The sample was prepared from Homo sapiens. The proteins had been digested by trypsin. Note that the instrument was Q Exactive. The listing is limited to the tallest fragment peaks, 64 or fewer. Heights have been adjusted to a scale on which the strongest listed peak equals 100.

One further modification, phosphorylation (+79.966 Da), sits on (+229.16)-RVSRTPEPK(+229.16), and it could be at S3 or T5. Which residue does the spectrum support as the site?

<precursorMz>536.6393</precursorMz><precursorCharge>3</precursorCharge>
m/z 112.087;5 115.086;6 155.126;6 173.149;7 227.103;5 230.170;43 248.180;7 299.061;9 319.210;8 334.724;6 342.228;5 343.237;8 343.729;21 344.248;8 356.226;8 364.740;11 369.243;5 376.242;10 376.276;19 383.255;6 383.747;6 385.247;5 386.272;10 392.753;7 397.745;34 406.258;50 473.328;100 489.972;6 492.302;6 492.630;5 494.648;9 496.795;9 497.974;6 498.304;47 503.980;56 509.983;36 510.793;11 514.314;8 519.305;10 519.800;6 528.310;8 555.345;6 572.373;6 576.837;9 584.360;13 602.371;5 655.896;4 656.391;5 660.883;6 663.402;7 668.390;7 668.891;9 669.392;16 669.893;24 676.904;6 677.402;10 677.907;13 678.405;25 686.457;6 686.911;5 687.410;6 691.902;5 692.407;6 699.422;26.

A modification at T5 accounts for b4^2+ at 364.740 and b3 at 572.373, whereas one at S3 does not. The site turns out to be T5: (+229.16)-RVSRT(+79.97)PEPK(+229.16).

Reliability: secure
Assigned peaks: 112.09 -> R-NH3 immonium, 230.17 -> cleaved tag, 356.23 -> b4-NH3^2+, 364.74 -> b4^2+, 376.28 -> y1, 386.27 -> b1, 406.26 -> b5-H3PO4^2+, 473.33 -> y2, 503.98 -> prec-H3PO4^3+, 519.31 -> b7-H3PO4^2+, 555.35 -> b3-NH3, 572.37 -> b3, 584.36 -> y3-H2O, 602.37 -> y3, 699.42 -> y4